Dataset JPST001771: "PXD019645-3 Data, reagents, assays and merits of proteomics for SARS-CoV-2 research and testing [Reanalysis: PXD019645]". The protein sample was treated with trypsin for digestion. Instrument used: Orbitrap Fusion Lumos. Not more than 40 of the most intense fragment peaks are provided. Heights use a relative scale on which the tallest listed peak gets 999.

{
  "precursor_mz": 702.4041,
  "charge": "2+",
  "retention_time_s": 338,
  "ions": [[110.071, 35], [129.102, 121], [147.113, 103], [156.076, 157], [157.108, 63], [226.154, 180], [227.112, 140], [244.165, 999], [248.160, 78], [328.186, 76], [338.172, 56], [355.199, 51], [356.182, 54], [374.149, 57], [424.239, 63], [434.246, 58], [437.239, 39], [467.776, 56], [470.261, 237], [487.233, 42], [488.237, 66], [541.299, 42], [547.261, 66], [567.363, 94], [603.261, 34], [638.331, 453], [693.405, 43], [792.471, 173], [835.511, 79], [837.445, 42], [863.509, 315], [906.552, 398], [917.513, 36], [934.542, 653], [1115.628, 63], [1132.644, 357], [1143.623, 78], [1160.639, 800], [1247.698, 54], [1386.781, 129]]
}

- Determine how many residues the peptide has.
  It contains 13 residues.

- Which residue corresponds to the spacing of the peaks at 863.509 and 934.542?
  The separation is 71.033, consistent with alanine (A) at residue mass 71.037.

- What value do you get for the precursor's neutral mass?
  1402.794 Da [(m/z − 1.00728) × 2].

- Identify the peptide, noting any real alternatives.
  RPLVTPQAAPEPK
Reliability: 0.99
Other candidates: none

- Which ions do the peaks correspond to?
  129.10 y1-H2O | 147.11 y1 | 226.15 y2-H2O | 244.17 y2 | 355.20 y3-H2O | 356.18 y3-NH3 | 467.78 b9²⁺ | 470.26 y4 | 541.30 y5 | 567.36 b5 | 792.47 b7 | 835.51 a8 | 837.45 y8 | 863.51 b8 | 906.55 a9 | 917.51 b9-NH3 | 934.54 b9 | 1132.64 y11-H2O | 1143.62 b11-NH3 | 1160.64 b11 | 1247.70 y12

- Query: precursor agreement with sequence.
  That is an error of +0.3 ppm, since the calculated m/z is 702.4039.